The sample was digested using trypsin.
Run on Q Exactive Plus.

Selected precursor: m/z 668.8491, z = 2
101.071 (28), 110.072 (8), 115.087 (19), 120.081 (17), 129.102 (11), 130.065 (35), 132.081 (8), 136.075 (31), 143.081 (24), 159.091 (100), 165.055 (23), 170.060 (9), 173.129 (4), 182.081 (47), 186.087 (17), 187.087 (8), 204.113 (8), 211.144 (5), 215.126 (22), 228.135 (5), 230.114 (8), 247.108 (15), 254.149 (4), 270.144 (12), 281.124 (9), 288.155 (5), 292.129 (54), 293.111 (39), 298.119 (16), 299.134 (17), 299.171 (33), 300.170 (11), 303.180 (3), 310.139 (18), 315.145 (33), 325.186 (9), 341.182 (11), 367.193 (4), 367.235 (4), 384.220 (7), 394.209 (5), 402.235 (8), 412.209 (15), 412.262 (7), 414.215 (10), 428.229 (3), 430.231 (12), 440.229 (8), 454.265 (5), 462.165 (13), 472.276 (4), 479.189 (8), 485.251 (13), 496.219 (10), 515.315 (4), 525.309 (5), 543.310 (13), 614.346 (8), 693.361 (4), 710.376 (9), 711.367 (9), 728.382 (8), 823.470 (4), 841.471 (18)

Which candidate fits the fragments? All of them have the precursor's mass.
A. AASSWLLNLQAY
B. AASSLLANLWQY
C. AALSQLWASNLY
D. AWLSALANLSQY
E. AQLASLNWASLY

B

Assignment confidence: 0.99
Marked peaks: 159.09 is Imm-W; 292.13 is y2-H2O; 182.08 is y1; 293.11 is y2-NH3; 315.15 is WQ internal; 299.17 is LAN internal; 136.08 is Imm-Y; 101.07 is Imm-Q; 143.08 is b2; 115.09 is a2; 310.14 is y2; 841.47 is b9; 186.09 is AN internal; 299.13 is b4-H2O; 485.25 is ANLW internal; 543.31 is b6; 430.23 is b5; 270.14 is SSL-H2O internal; 300.17 is LW internal; 414.22 is NLW internal; 496.22 is y3; 711.37 is b8-NH3; 710.38 is b8-H2O; 614.35 is b7; 402.24 is a5; 728.38 is b8; 479.19 is y3-NH3; 230.11 is b3; 228.14 is NL internal; 288.16 is SSL internal; 525.31 is b6-H2O; 823.47 is b9-H2O; 515.32 is a6; 428.23 is LWQ internal